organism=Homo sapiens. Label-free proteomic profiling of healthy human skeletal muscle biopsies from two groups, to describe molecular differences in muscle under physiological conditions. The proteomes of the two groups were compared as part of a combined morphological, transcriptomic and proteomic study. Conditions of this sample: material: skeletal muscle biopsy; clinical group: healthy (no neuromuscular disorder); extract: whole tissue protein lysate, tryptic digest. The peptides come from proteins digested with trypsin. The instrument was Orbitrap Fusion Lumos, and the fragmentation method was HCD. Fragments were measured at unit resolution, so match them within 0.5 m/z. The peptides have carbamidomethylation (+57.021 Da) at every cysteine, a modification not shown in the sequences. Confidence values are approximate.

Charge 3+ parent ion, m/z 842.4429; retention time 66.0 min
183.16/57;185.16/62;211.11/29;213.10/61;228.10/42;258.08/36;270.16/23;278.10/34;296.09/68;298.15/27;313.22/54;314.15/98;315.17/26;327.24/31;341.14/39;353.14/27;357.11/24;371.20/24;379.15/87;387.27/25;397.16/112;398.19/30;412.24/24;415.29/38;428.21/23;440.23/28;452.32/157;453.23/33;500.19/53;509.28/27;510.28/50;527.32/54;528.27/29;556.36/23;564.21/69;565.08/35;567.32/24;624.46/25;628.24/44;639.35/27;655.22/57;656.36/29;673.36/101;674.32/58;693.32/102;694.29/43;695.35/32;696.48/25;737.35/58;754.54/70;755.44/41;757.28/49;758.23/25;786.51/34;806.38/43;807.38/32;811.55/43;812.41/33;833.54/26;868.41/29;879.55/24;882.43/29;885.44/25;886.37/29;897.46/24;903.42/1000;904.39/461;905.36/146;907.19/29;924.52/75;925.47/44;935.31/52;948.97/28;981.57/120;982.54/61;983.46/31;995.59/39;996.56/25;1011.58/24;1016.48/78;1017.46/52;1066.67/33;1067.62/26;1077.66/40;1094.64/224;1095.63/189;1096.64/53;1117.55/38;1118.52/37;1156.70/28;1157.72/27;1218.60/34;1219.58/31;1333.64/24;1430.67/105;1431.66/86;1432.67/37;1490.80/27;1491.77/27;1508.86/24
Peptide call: VKAEN[Deamidated]IVGLGLPDTTIPIECQEK 80%
Precursor neutral mass: 2524.307 Da
What each peak is: 211.11: b2-NH3 | 228.10: b2 | 428.21: b4 | 452.32: y7++ | 564.21: y4 | 639.35: b6-NH3 | 693.32: y5 | 694.29: y5 13C | 806.38: y6 | 885.44: y7-H2O | 903.42: y7 | 904.39: y7 13C | 981.57: b19++ | 1016.48: y8 | 1017.46: y8 13C | 1077.66: b11-H2O | 1117.55: y9 | 1218.60: y10 | 1219.58: y10 13C | 1333.64: y11 | 1430.67: y12 | 1431.66: y12 13C | 1491.77: b15-H2O